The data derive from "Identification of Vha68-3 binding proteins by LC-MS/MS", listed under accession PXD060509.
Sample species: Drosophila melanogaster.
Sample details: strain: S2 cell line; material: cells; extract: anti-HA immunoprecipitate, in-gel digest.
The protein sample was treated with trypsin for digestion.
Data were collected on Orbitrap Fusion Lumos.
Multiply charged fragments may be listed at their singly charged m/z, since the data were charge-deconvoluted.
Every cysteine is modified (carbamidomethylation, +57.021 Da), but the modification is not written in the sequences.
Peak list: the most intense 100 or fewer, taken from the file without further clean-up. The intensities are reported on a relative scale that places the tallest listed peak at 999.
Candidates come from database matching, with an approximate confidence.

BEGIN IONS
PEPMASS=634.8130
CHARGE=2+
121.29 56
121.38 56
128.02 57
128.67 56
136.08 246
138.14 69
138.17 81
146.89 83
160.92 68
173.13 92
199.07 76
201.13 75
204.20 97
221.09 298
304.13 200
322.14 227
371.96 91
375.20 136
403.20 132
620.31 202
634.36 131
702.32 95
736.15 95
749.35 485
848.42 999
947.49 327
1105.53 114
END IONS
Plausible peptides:
1. YGTVVECDVVK: 99%
PTMs: only the fixed ones
Chemical formula: C55H89N13O19S
Precursor mass error: -0.3 ppm
Backbone bonds with an ion: 5 of 10
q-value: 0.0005
Protein's organism: Drosophila melanogaster
Precursor neutral mass: 1267.611 Da
Residues the ladder does not order: Y1-G2, C7-K11
Marked peaks:
136.08 imm(Y)
221.09 b_2
304.13 b_3-H2O
322.14 b_3
403.20 b_4-H2O
620.31 y_5
749.35 y_6
848.42 y_7
947.49 y_8